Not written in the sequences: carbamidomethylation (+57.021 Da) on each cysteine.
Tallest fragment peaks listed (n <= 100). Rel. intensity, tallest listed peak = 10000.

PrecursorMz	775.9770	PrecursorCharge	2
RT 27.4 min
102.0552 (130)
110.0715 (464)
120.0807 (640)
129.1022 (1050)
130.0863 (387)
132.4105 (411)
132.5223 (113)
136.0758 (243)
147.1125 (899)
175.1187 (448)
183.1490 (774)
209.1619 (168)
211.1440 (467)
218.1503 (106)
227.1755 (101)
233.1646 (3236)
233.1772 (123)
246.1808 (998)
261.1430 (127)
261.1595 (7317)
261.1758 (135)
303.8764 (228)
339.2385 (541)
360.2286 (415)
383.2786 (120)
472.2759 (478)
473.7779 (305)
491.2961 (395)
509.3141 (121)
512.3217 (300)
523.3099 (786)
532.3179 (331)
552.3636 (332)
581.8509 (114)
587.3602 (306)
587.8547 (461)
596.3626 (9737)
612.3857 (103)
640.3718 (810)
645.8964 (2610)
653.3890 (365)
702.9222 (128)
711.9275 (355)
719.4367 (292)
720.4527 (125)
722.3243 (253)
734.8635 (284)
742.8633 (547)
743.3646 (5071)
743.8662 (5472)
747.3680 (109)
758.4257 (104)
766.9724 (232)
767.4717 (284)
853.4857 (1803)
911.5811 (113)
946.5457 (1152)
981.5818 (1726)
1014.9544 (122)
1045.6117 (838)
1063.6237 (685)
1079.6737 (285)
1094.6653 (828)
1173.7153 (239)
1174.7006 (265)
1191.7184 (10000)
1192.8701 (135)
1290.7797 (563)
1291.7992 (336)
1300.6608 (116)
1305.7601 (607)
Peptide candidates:
1. LFVPIKGRPAPEVK	near certain, 99%
Modified residues: none; Intensity explained: 71%; Cleavages seen: 10 of 13; Protein match: Titin (TTN, Q8WZ42); Protein positions: 22807-22820; Taxon: Homo sapiens; Neutral mass: 1549.939 Da; Order taken from the database: G7-R8, P9-A10, P11-E12
Fragment assignments:
  147.11 y(1)+
  246.18 y(2)+
  472.28 y(4)+
  640.37 y(6)+
  853.49 y(8)+
  981.58 y(9)+
  491.30 y(9)++
  1094.67 y(10)+
  1191.72 y(11)+
  596.36 y(11)++
  1290.78 y(12)+
  645.90 y(12)++
  719.44 y(13)++
  261.16 b(2)+
  360.23 b(3)+
  911.58 b(8)+
  1079.67 b(10)+
  1305.76 b(12)+
  653.39 b(12)++
  702.92 b(13)++
  129.10 y(1)-H2O+
  130.09 y(1)-NH3+
  1173.72 y(11)-H2O+
  1174.70 y(11)-NH3+
  587.36 y(11)-H2O++
  587.85 y(11)-NH3++
  233.16 a(2)+
  766.97 precursor-H2O++
  183.15 internal-PI-CO
  211.14 internal-PI
  339.24 internal-PIK
  552.36 internal-PIKGR
  102.06 imm E
  120.08 imm F
  767.47 precursor-H2O++ M+1

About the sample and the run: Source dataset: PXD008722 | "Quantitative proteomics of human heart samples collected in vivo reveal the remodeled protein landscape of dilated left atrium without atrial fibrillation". The sample was obtained from Homo sapiens. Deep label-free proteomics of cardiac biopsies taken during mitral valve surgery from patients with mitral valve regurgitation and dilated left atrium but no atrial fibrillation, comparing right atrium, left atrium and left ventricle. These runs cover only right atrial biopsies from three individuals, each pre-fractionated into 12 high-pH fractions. Conditions of this sample: material: right atrium biopsy; clinical group: mitral valve regurgitation; fraction: 6. The digest was prepared with trypsin. Data were collected with HCD fragmentation on Q Exactive.